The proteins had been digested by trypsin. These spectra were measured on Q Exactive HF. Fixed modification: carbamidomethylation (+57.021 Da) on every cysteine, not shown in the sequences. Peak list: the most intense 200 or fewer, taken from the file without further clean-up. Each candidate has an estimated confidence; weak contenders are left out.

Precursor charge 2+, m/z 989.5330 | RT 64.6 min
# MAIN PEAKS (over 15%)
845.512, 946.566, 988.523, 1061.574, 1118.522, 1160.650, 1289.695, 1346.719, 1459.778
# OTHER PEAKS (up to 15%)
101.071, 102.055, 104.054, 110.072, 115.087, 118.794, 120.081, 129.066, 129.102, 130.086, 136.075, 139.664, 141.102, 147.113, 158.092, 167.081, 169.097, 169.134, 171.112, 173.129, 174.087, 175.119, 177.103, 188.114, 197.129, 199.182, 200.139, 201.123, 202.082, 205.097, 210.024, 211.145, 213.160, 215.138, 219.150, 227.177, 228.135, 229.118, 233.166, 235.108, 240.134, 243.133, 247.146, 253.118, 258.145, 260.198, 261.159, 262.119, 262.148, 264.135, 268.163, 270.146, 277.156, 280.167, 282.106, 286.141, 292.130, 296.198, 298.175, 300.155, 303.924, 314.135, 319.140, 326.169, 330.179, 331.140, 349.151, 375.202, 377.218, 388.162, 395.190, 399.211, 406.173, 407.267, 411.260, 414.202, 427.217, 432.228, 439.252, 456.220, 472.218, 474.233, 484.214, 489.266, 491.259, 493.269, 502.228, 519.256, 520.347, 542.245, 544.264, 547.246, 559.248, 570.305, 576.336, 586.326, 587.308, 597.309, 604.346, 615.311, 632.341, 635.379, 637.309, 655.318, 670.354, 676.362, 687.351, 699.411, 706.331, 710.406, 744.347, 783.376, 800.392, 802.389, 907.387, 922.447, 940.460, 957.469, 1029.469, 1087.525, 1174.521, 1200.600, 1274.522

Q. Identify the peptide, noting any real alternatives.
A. LSGFNLGEVDTPLDLFIK (confidence 99%)

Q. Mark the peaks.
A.
147.113 → y1 +K
260.198 → y2 +I
407.267 → y3 +F
520.347 → y4 +L
635.379 → y5 +D
845.512 → y7 +PL
946.566 → y8 +T
1061.574 → y9 +D
1160.650 → y10 +V
1289.695 → y11 +E
1346.719 → y12 +G
1459.778 → y13 +L
201.123 → b2 +LS
258.145 → b3 +G
519.256 → b5 +FN
632.341 → b6 +L
129.102 → y1-H2O
130.086 → y1-NH3
240.134 → b3-H2O
502.228 → b5-NH3
615.311 → b6-NH3
800.392 → b8-H2O
173.129 → a2
491.259 → a5
604.346 → a6
171.112 → int. LG
177.103 → int. GF-CO
200.139 → int. NL-CO
205.097 → int. GF
211.145 → int. PL
228.135 → int. NL
229.118 → int. EV
233.166 → int. LF-CO
261.159 → int. LF
262.119 → int. FN
286.141 → int. GEV
292.130 → int. SGF
300.155 → int. LGE
314.135 → int. DTP
319.140 → int. GFN
326.169 → int. PLD
375.202 → int. FNL
406.173 → int. SGFN
427.217 → int. DTPL
439.252 → int. PLDL
586.326 → int. PLDLF
699.411 → int. PLDLFI
102.055 → imm(E)
120.081 → imm(F)

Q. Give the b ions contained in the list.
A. b2, b3, b5 and b6.